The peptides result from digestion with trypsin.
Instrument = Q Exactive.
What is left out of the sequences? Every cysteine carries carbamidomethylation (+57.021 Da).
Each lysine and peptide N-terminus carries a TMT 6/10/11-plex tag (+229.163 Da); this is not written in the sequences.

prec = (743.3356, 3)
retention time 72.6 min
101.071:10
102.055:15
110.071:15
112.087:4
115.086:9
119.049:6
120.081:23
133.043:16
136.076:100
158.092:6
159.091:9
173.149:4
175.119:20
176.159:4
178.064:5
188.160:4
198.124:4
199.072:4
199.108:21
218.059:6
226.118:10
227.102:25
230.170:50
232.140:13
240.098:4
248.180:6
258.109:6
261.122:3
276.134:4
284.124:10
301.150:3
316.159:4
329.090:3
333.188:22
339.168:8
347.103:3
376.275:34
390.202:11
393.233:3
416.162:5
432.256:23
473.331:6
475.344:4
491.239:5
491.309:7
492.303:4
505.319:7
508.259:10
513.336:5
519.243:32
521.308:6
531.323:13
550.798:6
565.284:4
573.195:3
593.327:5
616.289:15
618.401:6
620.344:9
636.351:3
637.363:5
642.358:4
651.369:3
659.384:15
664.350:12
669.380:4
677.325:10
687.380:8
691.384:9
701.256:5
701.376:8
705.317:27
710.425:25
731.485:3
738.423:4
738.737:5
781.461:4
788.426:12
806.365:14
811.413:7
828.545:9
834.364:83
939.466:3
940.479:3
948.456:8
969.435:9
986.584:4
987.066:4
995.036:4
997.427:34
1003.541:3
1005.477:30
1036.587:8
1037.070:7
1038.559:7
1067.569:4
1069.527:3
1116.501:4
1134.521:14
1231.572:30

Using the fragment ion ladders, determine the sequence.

The neutral mass of the precursor (m/z 743.3356, 3+) is 2226.985 Da.

From the C-terminus, the y series, with water plus one proton (19.018) as its origin:
y1 175.119: +156.101 = R
y2 232.140: +57.021 = G
y3 333.188: +101.048 = T
y4 432.256: +99.068 = V
y5 531.323: +99.067 = V
y6 659.384: +128.061 = Q
y7 788.426: +129.042 = E
y8 948.456: +160.030 = C(+57.02)
y9 1005.477: +57.021 = G
y10 1134.521: +129.044 = E
y11 1231.572: +97.051 = P
What remains between the final y ion and the whole peptide (MH+)? 996.42 = a gap (residues unknown)

Take a proton (1.007) as the start and read the b series from the N-terminus:
b1 390.202: +389.195 = C(+57.02) with the terminal +229.16
b2 519.243: +129.041 = E
b3 705.317: +186.074 = W
b4 834.364: +129.047 = E
b5 997.427: +163.063 = Y

The matched peptide is CEWEYPEGCEQVVTGR, calculated mass 2226.988 Da.

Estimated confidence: 99%
Peak assignments: 101.071 = Imm-Q; 102.055 = Imm-E; 112.087 = Imm-R-NH3; 133.043 = Imm-C(cam); 136.076 = Imm-Y; 158.092 = y1-NH3; 159.091 = Imm-W; 175.119 = y1; 199.108 = internal-PE-CO; 218.059 = internal-GC; 227.102 = internal-PE; 230.170 = tag ion; 232.140 = y2; 240.098 = internal-EQ-H2O; 258.109 = internal-EQ; 261.122 = internal-YP; 284.124 = internal-PEG; 316.159 = y3-NH3; 329.090 = internal-EGC-H2O; 333.188 = y3; 347.103 = internal-EGC; 390.202 = b1; 432.256 = y4; 519.243 = b2; 531.323 = y5; 573.195 = internal-PEGCE; 616.289 = y11 2+; 642.358 = y6-NH3; 659.384 = y6; 677.325 = a3; 701.256 = internal-PEGCEQ; 705.317 = b3; 788.426 = y7; 806.365 = a4; 834.364 = b4; 948.456 = y8; 969.435 = a5; 997.427 = b5; 1005.477 = y9; 1116.501 = y10-H2O; 1134.521 = y10; 1231.572 = y11